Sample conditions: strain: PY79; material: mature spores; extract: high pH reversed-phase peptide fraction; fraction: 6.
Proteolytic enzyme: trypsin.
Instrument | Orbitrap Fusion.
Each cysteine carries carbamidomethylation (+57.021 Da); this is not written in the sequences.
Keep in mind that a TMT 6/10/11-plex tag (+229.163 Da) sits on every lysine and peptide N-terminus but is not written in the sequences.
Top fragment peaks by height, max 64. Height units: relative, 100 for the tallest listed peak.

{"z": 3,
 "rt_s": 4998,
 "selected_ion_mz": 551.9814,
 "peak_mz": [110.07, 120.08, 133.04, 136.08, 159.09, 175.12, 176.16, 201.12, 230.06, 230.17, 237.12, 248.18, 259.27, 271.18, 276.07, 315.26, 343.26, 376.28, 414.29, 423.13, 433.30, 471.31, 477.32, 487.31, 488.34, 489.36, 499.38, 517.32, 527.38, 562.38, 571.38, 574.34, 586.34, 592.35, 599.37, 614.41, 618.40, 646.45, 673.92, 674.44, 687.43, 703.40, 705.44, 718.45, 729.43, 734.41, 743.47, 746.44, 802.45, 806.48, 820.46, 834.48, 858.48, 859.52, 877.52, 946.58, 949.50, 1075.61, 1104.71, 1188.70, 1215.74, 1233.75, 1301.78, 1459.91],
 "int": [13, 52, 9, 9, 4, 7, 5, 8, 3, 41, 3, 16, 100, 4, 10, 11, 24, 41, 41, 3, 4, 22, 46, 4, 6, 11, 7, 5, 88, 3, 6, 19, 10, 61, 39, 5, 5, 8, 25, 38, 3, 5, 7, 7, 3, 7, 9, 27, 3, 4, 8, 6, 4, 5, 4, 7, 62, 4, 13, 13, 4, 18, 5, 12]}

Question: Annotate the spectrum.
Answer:
376.28 → y(1) +K
477.32 → y(2) +T
592.35 → y(3) +D
705.44 → y(4) +I
820.46 → y(5) +D
343.26 → b(1) +I
414.29 → b(2) +A
527.38 → b(3) +L
674.44 → b(4) +F
834.48 → b(5) +C
949.50 → b(6) +D
574.34 → y(3)-H2O
687.43 → y(4)-H2O
802.45 → y(5)-H2O
315.26 → a(1)
499.38 → a(3)
646.45 → a(4)
806.48 → a(5)
276.07 → int CD
423.13 → int FCD
120.08 → immonium F
133.04 → immonium C(cam)
230.17 → cleaved tag

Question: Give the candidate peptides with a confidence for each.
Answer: IALFCDIDTK, 99%

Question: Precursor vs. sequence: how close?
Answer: Theory gives m/z 551.9811; the error is then +0.6 ppm.

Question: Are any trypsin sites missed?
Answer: None.

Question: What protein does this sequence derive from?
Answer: CTP synthase (pyrG, P13242), residues 225 to 234.

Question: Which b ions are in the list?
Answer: b1, b2, b3, b4, b5 and b6.